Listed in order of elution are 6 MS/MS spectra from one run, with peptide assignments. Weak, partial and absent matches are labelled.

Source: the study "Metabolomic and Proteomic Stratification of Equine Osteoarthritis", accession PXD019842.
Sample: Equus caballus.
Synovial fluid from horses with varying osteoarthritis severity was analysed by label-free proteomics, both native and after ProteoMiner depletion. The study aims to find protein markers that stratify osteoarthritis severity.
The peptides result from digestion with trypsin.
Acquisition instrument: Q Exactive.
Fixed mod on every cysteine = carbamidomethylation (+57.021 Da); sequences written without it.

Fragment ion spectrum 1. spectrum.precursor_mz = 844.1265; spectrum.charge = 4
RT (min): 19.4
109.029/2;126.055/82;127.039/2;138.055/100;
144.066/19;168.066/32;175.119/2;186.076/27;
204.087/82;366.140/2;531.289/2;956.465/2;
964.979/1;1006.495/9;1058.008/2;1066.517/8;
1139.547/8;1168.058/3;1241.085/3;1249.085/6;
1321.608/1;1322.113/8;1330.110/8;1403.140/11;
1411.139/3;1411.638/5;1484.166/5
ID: unidentified

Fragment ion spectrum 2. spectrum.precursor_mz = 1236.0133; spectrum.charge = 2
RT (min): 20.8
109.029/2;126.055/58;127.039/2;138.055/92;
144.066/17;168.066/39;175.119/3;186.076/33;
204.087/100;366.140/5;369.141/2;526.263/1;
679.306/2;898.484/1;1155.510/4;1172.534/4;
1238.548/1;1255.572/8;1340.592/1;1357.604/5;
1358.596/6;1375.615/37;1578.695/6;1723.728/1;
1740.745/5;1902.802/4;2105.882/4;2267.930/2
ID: QEQFN[Glycan:HexNAc4Hex3]STYR
How sure: good, 90%
Other possibilities: nothing close
Modifications: an N-glycan of composition HexNAc4Hex3 on N5; Calculated mass: 2470.0018 Da; Residues the ladder does not order: Q1-N5, S6-Y8
What each peak is: y1 = 175.12; y4 = 526.26; b3-NH3 = 369.14; ox HexNAc fragment = 138.06; ox HexNAc fragment = 144.07; ox HexNAc-2H2O = 168.07; ox HexNAc-H2O = 186.08; ox HexNAc = 204.09; ox HexHexNAc = 366.14; Y0 = 1172.53; Y1 = 1375.62; Y2 = 1578.70; Y3 = 1740.75; Y4 = 1902.80

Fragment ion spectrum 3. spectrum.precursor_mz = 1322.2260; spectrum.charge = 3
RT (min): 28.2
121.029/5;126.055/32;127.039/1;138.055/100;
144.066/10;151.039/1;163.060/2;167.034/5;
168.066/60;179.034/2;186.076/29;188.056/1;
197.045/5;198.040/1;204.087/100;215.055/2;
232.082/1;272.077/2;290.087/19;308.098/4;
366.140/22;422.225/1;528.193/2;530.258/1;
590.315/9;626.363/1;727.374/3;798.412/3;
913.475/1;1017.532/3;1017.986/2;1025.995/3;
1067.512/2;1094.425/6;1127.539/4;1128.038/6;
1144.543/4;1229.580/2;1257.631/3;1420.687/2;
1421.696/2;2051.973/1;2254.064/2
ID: SSLNQTYICSVAHPASSTK plus an N-glycan near 1914 Da; its composition is open
How sure: good, 90%
Other possibilities: nothing close
What each peak is: y4 = 422.23; y6 = 590.32; y7 = 727.37; y8 = 798.41; y11 = 1144.54; y12 = 1257.63; y13 = 1420.69; b5 = 530.26; ox HexNAc fragment = 138.06; ox HexNAc fragment = 144.07; ox HexNAc-2H2O = 168.07; ox HexNAc-H2O = 186.08; ox HexNAc = 204.09; ox HexHexNAc = 366.14; ox Hex2HexNAc = 528.19; Y0²⁺ = 1026.00; Y1²⁺ = 1127.54; Y1 = 2254.06; Y1²⁺ isotope = 1128.04; y13 isotope = 1421.70

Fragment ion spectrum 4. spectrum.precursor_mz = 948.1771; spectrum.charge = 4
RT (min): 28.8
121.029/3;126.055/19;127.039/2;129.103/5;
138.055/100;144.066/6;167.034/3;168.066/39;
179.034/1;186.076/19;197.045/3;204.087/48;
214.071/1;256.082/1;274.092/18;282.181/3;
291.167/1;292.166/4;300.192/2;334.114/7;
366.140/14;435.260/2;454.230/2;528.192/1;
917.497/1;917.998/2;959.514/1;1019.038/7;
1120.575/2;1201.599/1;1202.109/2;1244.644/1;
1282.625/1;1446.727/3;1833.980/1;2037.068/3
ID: no peptide assigned

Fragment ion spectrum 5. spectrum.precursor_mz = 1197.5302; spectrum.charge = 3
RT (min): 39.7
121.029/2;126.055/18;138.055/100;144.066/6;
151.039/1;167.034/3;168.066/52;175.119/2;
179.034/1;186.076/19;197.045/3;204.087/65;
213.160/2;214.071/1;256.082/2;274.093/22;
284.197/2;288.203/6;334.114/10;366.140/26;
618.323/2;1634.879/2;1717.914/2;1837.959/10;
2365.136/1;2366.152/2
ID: VLAITYLNESQDLR with an N-glycan of about 1956 Da, composition not settled
How sure: good, 90%
Other possibilities: nothing close
What each peak is: y1 = 175.12; y2 = 288.20; y5 = 618.32; b2 = 213.16; b3 = 284.20; ox HexNAc fragment = 138.06; ox HexNAc fragment = 144.07; ox HexNAc-2H2O = 168.07; ox HexNAc-H2O = 186.08; ox HexNAc = 204.09; ox HexHexNAc = 366.14; Y0 = 1634.88; Y1 = 1837.96; Y4 = 2365.14; Y4 isotope = 2366.15

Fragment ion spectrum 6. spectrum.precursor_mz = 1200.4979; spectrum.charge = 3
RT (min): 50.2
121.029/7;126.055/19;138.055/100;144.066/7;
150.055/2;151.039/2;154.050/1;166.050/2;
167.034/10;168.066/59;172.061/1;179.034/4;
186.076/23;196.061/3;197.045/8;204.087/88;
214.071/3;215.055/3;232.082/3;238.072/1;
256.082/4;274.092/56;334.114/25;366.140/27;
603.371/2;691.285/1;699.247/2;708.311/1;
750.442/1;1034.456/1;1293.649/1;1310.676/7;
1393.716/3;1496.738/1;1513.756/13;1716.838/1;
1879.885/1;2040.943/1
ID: none found